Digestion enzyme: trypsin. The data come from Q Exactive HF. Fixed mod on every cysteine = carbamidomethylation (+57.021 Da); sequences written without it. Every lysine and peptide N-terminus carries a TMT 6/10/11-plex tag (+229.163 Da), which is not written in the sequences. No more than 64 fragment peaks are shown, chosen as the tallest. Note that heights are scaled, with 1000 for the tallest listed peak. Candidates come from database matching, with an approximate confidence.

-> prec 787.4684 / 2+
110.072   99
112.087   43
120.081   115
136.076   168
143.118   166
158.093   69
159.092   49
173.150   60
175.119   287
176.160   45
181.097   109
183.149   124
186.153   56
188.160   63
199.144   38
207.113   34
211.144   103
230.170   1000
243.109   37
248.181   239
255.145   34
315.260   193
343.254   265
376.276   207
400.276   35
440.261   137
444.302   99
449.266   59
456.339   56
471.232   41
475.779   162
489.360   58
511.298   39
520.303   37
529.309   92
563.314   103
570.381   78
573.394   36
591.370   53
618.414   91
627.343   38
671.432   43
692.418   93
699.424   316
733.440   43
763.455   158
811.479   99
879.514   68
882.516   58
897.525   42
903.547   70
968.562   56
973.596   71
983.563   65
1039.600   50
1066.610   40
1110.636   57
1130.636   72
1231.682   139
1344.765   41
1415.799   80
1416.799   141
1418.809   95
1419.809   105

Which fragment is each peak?
| m/z | ion |
|---|---|
| 175.119 | y(1) +R |
| 811.479 | y(7) |
| 882.516 | y(8) +A |
| 983.563 | y(9) +T |
| 1130.636 | y(10) +F |
| 1231.682 | y(11) +T |
| 343.254 | b(1) +L |
| 444.302 | b(2) +T |
| 591.370 | b(3) +F |
| 692.418 | b(4) +T |
| 763.455 | b(5) +A |
| 973.596 | b(7) +PL |
| 158.093 | y(1)-NH3 |
| 471.232 | y(4)-NH3 |
| 315.260 | a(1) |
| 112.087 | imm R-NH3 |
| 120.081 | imm F |
| 230.170 | whole tag |

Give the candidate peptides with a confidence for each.
LTFTAPLINQAR
Estimated confidence: near certain, 99%

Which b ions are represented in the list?
b1, b2, b3, b4, b5 and b7.

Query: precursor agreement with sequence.
Calculation gives m/z 787.4668, hence an error of +2.0 ppm.

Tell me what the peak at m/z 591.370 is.
The annotation at m/z 591.370 is b(3), which stands for the first 3 residues (LTF), charge 1+.